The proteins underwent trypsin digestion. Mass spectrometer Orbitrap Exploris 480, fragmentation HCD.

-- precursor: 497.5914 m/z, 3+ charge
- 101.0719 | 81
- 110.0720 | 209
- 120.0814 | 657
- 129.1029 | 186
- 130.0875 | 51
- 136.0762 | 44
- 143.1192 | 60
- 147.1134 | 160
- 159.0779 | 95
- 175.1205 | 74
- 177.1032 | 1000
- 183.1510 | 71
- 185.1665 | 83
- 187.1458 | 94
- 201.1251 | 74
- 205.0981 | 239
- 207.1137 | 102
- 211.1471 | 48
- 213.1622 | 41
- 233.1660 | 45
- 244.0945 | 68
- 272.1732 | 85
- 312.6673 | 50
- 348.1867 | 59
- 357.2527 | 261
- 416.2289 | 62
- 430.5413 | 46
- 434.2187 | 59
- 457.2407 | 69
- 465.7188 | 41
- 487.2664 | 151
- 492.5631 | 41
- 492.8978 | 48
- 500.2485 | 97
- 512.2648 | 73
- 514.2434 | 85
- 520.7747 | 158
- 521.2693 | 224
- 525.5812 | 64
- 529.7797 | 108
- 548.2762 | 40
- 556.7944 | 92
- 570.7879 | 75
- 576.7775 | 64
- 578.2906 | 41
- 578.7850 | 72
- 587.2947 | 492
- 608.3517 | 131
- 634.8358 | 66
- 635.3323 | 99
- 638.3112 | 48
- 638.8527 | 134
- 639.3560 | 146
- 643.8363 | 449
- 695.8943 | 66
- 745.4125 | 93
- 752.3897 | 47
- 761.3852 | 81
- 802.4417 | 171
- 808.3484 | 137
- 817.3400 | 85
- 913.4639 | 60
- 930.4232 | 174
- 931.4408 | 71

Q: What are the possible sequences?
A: GFLDQQGHGGHPIK
Assignment confidence: 99%

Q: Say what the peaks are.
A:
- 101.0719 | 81 imm. Q
- 110.0720 | 209 imm. H
- 120.0814 | 657 imm. F
- 129.1029 | 186 y1-18
- 130.0875 | 51 y1-17
- 136.0762 | 44 ?
- 143.1192 | 60 ?
- 147.1134 | 160 y1
- 159.0779 | 95 ?
- 175.1205 | 74 ?
- 177.1032 | 1000 a2
- 183.1510 | 71 int PI-28
- 185.1665 | 83 ?
- 187.1458 | 94 ?
- 201.1251 | 74 ?
- 205.0981 | 239 b2
- 207.1137 | 102 ?
- 211.1471 | 48 int PI
- 213.1622 | 41 ?
- 233.1660 | 45 ?
- 244.0945 | 68 int DQ
- 272.1732 | 85 ?
- 312.6673 | 50 ?
- 348.1867 | 59 ?
- 357.2527 | 261 y3
- 416.2289 | 62 ?
- 430.5413 | 46 ?
- 434.2187 | 59 ?
- 457.2407 | 69 y9-17^2+
- 465.7188 | 41 ?
- 487.2664 | 151 ?
- 492.5631 | 41 ?
- 492.8978 | 48 ?
- 500.2485 | 97 ?
- 512.2648 | 73 ?
- 514.2434 | 85 ?
- 520.7747 | 158 ?
- 521.2693 | 224 y10-17^2+
- 525.5812 | 64 ?
- 529.7797 | 108 y10^2+
- 548.2762 | 40 ?
- 556.7944 | 92 ?
- 570.7879 | 75 ?
- 576.7775 | 64 ?
- 578.2906 | 41 y11-18^2+
- 578.7850 | 72 y11-17^2+
- 587.2947 | 492 y11^2+
- 608.3517 | 131 y6
- 634.8358 | 66 y12-18^2+
- 635.3323 | 99 y12-18^2+ M+1
- 638.3112 | 48 ?
- 638.8527 | 134 ?
- 639.3560 | 146 ?
- 643.8363 | 449 y12^2+
- 695.8943 | 66 ?
- 745.4125 | 93 y7
- 752.3897 | 47 ?
- 761.3852 | 81 ?
- 802.4417 | 171 y8
- 808.3484 | 137 ?
- 817.3400 | 85 ?
- 913.4639 | 60 y9-17
- 930.4232 | 174 ?
- 931.4408 | 71 ?

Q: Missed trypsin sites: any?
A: None.

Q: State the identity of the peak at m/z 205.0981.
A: It is b2 at m/z 205.0981: the first 2 residues (GF), charge 1+.

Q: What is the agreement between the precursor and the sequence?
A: Error +6.5 ppm vs. calculated m/z 497.5881.